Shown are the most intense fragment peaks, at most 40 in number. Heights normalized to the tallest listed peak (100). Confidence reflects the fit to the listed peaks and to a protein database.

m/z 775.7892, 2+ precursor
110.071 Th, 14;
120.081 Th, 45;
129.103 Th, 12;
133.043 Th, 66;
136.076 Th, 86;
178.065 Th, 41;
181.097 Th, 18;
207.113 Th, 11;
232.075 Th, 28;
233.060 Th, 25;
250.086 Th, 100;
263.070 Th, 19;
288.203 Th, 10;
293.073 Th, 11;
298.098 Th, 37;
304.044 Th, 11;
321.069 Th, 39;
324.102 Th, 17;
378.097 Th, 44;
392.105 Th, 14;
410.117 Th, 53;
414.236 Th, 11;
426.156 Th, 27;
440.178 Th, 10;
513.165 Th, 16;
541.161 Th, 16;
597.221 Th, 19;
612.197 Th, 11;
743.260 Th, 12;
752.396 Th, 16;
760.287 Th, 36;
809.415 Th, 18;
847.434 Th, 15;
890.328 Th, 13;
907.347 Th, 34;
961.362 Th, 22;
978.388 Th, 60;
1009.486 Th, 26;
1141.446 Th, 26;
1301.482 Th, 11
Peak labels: 250.086: y(2); 410.117: y(3); 298.098: b(2); 426.156: b(3); 597.221: b(5); 760.287: b(6); 907.347: b(7); 978.388: b(8); 1141.446: b(9); 1301.482: b(10); 232.075: y(2)-18; 392.105: y(3)-18; 743.260: b(6)-17; 890.328: b(7)-17; 961.362: b(8)-17; 133.043: a(1); 293.073: int C[Carbamidomethyl]C[Carbamidomethyl]-28; 321.069: int C[Carbamidomethyl]C[Carbamidomethyl]; 324.102: int YC[Carbamidomethyl]; 110.071: H immonium; 120.081: F immonium; 136.076: Y immonium
Proposed sequence: C[Carbamidomethyl]HQGNYFAYC[Carbamidomethyl]C[Carbamidomethyl]A
Conf.: high
Other contenders: -
Modified residues: carbamidomethylation on C1, carbamidomethylation on C10 and carbamidomethylation on C11; Elemental formula: C65H87N19O20S3; Measured neutral mass: 1549.564 Da; Residues the ladder does not order: C1-H2, G4-N5, C11-A12

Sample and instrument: The runs appear to be proteomic (1 µg total) injections of what may be sand samples, possibly extracted with acetic acid. They fall into two groups (e1 and e2) with three runs each. Enzyme used for proteolysis: trypsin. Fragmentation mode: HCD.